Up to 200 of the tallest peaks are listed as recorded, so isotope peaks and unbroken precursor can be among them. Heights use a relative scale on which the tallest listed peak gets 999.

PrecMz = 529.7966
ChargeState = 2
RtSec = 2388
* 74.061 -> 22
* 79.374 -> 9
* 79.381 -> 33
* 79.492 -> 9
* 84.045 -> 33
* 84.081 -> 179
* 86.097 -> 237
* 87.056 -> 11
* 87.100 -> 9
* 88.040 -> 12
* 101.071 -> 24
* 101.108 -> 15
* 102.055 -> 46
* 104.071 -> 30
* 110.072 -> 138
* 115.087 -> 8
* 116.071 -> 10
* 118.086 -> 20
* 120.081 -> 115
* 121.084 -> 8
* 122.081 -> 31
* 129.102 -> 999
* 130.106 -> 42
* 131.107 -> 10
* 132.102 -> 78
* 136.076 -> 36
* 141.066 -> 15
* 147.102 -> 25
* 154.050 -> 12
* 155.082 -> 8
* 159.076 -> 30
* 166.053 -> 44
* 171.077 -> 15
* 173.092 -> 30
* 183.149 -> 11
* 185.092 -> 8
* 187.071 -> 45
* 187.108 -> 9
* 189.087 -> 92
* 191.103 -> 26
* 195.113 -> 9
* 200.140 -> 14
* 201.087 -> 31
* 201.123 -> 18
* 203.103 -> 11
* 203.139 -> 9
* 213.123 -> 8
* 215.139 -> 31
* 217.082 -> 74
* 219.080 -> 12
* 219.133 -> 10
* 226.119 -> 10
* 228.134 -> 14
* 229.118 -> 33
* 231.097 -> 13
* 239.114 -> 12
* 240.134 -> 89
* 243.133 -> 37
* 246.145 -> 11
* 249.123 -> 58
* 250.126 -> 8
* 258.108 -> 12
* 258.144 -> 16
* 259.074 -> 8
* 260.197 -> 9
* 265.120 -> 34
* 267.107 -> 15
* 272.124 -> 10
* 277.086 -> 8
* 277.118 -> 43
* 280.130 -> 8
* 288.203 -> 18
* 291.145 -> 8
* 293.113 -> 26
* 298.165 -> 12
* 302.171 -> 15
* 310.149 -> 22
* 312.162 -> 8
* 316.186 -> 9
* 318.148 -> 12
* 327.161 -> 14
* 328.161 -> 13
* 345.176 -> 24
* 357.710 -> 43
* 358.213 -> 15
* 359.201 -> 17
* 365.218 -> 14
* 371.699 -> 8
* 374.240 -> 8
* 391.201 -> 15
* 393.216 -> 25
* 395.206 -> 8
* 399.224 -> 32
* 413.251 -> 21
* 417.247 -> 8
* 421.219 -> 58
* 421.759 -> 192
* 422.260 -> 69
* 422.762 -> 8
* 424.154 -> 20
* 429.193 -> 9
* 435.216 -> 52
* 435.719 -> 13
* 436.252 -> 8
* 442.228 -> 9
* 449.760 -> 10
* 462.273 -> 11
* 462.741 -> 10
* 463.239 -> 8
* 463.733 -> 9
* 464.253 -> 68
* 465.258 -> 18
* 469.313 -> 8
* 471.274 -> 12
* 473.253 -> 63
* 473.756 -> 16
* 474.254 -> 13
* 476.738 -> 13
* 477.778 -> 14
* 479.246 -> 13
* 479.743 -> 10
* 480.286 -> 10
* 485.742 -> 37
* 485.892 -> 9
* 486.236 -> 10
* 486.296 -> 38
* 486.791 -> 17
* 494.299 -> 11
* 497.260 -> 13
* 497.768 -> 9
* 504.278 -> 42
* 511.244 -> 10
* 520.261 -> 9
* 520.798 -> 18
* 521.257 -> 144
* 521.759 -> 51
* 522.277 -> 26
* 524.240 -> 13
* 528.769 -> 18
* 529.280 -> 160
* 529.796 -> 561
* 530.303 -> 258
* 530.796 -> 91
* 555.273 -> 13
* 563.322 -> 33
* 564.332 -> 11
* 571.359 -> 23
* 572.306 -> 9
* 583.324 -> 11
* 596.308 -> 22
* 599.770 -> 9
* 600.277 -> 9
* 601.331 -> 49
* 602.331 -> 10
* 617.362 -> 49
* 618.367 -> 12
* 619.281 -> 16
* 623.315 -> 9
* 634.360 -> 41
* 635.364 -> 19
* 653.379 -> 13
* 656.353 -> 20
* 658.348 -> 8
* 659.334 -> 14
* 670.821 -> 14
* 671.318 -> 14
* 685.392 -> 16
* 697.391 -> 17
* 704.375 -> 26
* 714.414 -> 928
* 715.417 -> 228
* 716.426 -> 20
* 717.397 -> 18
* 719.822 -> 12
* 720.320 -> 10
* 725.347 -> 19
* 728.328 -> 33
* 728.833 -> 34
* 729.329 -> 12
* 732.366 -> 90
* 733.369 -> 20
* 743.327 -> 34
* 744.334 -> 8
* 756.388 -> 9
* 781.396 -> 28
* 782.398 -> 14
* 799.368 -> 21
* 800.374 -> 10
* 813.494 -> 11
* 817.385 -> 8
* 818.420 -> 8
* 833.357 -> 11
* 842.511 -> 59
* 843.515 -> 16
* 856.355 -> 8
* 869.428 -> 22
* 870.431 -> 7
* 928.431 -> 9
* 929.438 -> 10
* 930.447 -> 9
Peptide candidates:
#1 SEKPLSERL	0.99
Elemental formula: C45H79N13O16; Mass error: +1.8 ppm; Share of listed intensity explained: 39%; Cleavages seen: 7 of 8; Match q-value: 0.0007; Protein match: DNA helicase MCM8 (MCM8, Q9UJA3); Protein positions: 642-650; Protein's organism: Homo sapiens; Residues the ladder does not order: S1-E2
Labelled peaks:
84.045: E-H2O immonium
84.081: K-NH3 immonium
86.097: L/I immonium
87.100: L/I immonium M+1
101.108: K immonium
102.055: E immonium
132.102: y1
189.087: a2
217.082: b2
288.203: y2
345.176: b3
357.710: y6^2
358.213: y6^2 M+1
417.247: y3
421.759: y7^2
422.260: y7^2 M+1
422.762: y7^2 M+2
442.228: b4
464.253: b8^2
504.278: y4
529.796: precursor^2
583.324: int PLSER
617.362: y5
618.367: y5 M+1
697.391: y6-NH3
714.414: y6
715.417: y6 M+1
716.426: y6 M+2
842.511: y7
843.515: y7 M+1

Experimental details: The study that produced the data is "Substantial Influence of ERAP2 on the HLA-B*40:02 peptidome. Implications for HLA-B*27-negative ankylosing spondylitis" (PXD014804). Species: Homo sapiens. The sample: strain: HMy2.C1R transfected with HLA-B*40:02; material: B lymphoblastoid cells; extract: HLA class I-bound peptides (W6/32 immunoaffinity, acid elution). Proteolytic digestion was not part of the sample preparation. Fragment spectra were generated by HCD and measured on Q Exactive.